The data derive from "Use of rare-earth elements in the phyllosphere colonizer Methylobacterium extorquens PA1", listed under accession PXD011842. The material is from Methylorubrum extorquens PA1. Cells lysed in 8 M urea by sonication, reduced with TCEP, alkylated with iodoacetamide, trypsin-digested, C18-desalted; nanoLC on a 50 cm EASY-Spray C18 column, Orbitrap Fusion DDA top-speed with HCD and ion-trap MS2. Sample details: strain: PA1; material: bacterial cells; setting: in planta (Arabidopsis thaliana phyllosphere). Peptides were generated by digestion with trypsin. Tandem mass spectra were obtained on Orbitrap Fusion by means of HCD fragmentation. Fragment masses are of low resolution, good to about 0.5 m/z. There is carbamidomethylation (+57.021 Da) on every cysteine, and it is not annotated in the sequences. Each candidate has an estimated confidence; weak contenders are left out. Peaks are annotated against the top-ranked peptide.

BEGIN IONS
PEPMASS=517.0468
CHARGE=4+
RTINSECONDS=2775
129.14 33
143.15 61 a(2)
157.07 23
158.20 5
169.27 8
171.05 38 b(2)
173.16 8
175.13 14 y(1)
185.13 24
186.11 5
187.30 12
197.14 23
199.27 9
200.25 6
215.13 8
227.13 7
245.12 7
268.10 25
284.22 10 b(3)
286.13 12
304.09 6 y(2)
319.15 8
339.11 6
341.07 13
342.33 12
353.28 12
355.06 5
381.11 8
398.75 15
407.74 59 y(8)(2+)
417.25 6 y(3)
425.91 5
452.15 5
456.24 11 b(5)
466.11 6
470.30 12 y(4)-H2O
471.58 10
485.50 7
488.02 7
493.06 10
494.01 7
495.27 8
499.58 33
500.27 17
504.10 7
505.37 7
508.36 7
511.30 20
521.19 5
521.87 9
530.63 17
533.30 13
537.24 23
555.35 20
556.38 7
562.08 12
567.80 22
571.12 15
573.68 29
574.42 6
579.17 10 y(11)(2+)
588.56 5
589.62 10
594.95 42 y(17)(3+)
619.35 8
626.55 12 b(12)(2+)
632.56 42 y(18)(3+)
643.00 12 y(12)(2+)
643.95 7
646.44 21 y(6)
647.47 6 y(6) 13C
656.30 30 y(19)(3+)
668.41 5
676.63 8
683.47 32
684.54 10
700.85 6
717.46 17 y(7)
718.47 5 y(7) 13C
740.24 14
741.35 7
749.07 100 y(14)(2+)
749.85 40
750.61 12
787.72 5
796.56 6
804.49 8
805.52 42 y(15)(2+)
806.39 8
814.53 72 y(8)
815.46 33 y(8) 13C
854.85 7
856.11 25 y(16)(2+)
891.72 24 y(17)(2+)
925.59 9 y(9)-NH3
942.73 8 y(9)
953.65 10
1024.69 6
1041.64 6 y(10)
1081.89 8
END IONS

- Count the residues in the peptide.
  Length: 20 residues.

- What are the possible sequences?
  VALATLPDKDVKPAGTALER, probability 99%

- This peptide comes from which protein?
  Uncharacterized protein (TK0001_1431, A0A2N9AL79), residues 249 to 268 (other genes whose proteins hold it: 1).

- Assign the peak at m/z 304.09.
  The identity of the m/z 304.09 peak is y(2): the last 2 residues (ER), charge 1+.

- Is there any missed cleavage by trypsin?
  1, C-terminal to K9.

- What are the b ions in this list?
  b2, b3, b5 and b12.